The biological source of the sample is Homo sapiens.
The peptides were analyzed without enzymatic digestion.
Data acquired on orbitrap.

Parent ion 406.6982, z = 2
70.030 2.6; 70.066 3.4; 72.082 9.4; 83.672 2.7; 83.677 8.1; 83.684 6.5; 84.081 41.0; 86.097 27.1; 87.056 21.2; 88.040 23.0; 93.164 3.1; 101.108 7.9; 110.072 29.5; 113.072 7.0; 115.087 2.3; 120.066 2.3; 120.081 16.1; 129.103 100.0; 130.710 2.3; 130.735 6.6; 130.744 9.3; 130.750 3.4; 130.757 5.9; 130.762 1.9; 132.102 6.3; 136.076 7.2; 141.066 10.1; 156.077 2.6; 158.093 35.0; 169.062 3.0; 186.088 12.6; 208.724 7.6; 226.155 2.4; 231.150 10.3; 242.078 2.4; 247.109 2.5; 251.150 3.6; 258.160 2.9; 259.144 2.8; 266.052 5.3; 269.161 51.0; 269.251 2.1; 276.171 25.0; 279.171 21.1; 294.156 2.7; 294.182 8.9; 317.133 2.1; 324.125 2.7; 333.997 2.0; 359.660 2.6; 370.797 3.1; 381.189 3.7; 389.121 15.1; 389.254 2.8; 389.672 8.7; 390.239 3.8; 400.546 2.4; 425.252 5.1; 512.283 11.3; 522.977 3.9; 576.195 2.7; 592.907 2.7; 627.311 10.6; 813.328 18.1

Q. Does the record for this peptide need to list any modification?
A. No, nothing to report.

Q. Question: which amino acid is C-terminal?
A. Leucine or isoleucine [L/I].

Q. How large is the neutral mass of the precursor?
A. A neutral mass of 811.382 Da follows from (m/z − 1.00728) × 2.

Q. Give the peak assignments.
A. 72.082: V immonium | 86.097: L/I immonium | 87.056: a1 | 88.040: D immonium | 110.072: H immonium | 132.102: y1 | 158.093: a2 | 169.062: b2-NH3 | 186.088: b2 | 251.150: y2-H2O | 269.161: y2 | 294.156: int. GVH | 381.189: int. SGVH | 425.252: y4 | 512.283: y5 | 627.311: y6

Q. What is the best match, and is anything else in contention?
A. NADSGVHL
Confidence: near certain, 99%

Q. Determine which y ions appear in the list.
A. y1, y2, y4, y5 and y6.